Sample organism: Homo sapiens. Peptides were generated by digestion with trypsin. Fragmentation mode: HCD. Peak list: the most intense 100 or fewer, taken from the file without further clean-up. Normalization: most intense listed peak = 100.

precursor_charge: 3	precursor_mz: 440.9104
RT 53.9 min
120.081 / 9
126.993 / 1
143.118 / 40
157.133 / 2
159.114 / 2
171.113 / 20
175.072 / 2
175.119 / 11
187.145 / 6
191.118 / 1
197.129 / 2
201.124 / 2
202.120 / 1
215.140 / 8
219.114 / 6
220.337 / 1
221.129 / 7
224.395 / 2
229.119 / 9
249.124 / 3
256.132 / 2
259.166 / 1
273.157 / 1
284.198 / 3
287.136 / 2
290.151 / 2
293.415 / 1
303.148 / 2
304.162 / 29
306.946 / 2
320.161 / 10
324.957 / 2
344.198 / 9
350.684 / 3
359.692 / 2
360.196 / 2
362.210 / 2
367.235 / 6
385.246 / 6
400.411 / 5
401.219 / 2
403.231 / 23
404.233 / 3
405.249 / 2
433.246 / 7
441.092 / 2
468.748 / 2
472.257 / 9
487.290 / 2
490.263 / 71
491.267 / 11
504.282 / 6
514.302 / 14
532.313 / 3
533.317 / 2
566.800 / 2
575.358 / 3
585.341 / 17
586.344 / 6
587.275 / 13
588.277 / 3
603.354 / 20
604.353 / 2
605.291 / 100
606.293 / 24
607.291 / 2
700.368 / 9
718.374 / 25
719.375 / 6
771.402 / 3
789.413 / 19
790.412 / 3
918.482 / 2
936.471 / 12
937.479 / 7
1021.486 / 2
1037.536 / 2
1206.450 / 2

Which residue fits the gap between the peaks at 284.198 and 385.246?
Delta = 101.048; match: threonine (T) (residue mass 101.048).

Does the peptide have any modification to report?
No reportable modification.

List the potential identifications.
{"AVLTFALDSVER": "confident"}

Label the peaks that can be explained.
120.081 is imm F, 143.118 is a2, 171.113 is b2, 175.119 is y1, 187.145 is int. LT-CO, 191.118 is int. FA-CO, 197.129 is int. LT-H2O, 201.124 is int. LD-CO, 202.120 is y3++, 215.140 is int. LT, 219.114 is int. FA, 221.129 is int. TF-CO, 229.119 is int. LD, 249.124 is int. TF, 284.198 is b3, 287.136 is y2-NH3, 303.148 is y5++, 304.162 is y2, 320.161 is int. TFA, 344.198 is int. LTF-H2O, 350.684 is y6-H2O++, 359.692 is y6++, 360.196 is y6++ isotope, 362.210 is int. LTF, 367.235 is b4-H2O, 385.246 is b4, 403.231 is y3, 404.233 is y3 isotope, 433.246 is int. LTFA, 468.748 is y8++, 472.257 is y4-H2O, 490.263 is y4, 491.267 is y4 isotope, 514.302 is b5-H2O, 532.313 is b5, 533.317 is b5 isotope, 566.800 is y10-H2O++, 575.358 is a6, 585.341 is b6-H2O, 586.344 is b6-H2O isotope, 587.275 is y5-H2O, 588.277 is y5-H2O isotope, 603.354 is b6, 604.353 is b6 isotope, 605.291 is y5, 606.293 is y5 isotope, 607.291 is y5 2nd isotope, 700.368 is y6-H2O, 718.374 is y6, 719.375 is y6 isotope, 771.402 is y7-H2O, 789.413 is y7, 790.412 is y7 isotope, 1037.536 is y9

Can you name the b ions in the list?
b2, b3, b4, b5 and b6.

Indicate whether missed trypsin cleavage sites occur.
No missed sites.

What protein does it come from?
Exosome complex component RRP46 (EXOSC5, Q9NQT4), residues 179 to 190.

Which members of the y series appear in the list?
y1, y2, y3, y4, y5, y6, y7, y8 and y9.